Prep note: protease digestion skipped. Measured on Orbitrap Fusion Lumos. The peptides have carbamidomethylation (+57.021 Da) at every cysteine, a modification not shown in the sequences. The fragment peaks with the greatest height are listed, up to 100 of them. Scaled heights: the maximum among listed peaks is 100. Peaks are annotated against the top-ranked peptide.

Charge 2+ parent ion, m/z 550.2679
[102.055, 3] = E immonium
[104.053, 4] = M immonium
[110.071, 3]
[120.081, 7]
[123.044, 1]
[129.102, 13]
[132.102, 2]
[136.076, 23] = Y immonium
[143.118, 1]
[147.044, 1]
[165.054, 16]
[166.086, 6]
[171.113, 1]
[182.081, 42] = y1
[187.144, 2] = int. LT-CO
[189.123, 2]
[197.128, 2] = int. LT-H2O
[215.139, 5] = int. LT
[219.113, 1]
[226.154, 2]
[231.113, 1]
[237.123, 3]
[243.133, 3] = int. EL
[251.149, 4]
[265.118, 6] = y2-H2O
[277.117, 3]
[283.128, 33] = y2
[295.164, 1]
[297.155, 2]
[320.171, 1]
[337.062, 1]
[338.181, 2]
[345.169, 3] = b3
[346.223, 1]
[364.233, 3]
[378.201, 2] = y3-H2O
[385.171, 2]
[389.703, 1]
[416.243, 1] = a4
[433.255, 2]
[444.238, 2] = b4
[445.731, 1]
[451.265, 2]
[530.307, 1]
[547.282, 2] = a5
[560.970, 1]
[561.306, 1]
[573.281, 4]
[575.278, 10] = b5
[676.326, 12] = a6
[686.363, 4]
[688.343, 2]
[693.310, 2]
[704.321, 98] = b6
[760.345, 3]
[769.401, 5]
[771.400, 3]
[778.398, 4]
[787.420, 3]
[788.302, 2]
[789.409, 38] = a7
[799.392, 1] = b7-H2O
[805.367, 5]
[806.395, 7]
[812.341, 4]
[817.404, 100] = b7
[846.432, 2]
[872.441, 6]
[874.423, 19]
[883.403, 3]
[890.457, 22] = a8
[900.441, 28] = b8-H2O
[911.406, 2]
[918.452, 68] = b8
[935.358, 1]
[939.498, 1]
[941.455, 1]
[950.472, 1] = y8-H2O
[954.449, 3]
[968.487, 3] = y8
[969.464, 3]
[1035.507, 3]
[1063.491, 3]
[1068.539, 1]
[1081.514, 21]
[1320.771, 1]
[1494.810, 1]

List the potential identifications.
MGRVMELTY
Confidence: 99%

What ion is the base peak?
The ion b7 gives the peak at m/z 817.404; it corresponds to the first 7 residues (MGRVMEL), charge 1+.

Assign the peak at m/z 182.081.
The signal at m/z 182.081 is annotated y1: the last residue (Y), charge 1+.

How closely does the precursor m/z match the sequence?
The theoretical value, m/z 550.2674, yields a relative error of +1.0 ppm.